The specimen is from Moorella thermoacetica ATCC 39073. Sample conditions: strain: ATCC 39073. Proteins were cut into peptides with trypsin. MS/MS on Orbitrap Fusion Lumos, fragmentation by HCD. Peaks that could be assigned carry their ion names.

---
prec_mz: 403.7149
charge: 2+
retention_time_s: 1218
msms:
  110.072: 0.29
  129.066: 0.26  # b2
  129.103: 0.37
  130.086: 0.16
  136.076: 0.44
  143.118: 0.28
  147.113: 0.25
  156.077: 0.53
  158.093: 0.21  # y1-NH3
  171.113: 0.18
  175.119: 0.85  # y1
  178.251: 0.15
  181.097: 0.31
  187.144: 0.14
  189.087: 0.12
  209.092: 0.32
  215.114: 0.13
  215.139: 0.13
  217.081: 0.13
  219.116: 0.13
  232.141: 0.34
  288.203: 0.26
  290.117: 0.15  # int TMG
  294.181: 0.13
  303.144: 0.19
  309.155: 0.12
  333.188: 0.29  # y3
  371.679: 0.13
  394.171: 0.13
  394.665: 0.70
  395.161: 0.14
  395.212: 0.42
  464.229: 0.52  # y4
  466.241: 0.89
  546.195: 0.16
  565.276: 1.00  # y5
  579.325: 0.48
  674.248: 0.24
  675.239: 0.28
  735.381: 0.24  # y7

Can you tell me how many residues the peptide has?
A total of 8 residues.

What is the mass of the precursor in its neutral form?
The neutral mass is 805.415 Da, from (m/z − 1.00728) × 2.

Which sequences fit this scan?
  AGLTMGTR [high]

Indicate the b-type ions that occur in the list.
b2.

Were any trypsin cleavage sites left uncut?
Zero missed sites.

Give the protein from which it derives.
Acetate kinase (ackA, Q2RJY3), residues 233 to 240 (not unique: other genes encoding it, 1).